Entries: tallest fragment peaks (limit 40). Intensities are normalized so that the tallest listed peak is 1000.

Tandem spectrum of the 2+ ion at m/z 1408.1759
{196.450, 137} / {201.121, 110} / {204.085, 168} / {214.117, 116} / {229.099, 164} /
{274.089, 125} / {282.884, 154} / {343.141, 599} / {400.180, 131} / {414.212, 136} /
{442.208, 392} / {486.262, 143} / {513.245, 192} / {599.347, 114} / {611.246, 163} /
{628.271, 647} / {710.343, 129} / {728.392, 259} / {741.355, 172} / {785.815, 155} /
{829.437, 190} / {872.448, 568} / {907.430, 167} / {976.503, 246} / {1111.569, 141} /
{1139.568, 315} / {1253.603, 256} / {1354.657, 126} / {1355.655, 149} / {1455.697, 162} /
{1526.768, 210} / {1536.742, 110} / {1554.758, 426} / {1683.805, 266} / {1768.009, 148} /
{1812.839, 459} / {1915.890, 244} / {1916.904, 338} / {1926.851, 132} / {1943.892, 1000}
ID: TLRDIETFYNTTVEEMPMNVADLL
How sure: confident
Modifications: none; Calculated monoisotopic mass: 2814.3456 Da; Share of listed intensity explained: 83%; Bond coverage: 13 of 23; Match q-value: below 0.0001; From protein: RNA helicase (LOC115589498, A0A671XIM0); Location: 388-411; Order taken from the database: T1-D4, P17-L24
Fragment matches:
* 1943.892 = b16
* 628.271 = int PMNVAD
* 343.141 = int PMN
* 872.448 = y8
* 1812.839 = b15
* 1554.758 = b13
* 442.208 = int PMNV
* 1916.904 = a16+i
* 1139.568 = b9
* 1683.805 = b14
* 728.392 = b6
* 1253.603 = b10
* 976.503 = b8
* 1915.890 = a16
* 1526.768 = a13
* 513.245 = int PMNVA
* 829.437 = b7
* 229.099 = int MP
* 1455.697 = b12
* 1355.655 = b11+i
* 486.262 = b4
* 1111.569 = a9
* 1926.851 = b16-NH3
* 400.180 = int NVAD
* 1354.657 = b11
* 214.117 = int NV
* 599.347 = b5
* 1536.742 = b13-H2O
* 201.121 = int TV

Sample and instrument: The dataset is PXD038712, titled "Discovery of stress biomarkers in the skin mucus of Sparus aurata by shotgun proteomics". Sample origin: Sparus aurata. Sample details: material: skin mucus; treatment: hypoxia. Proteins were digested with trypsin. Instrument = Q Exactive.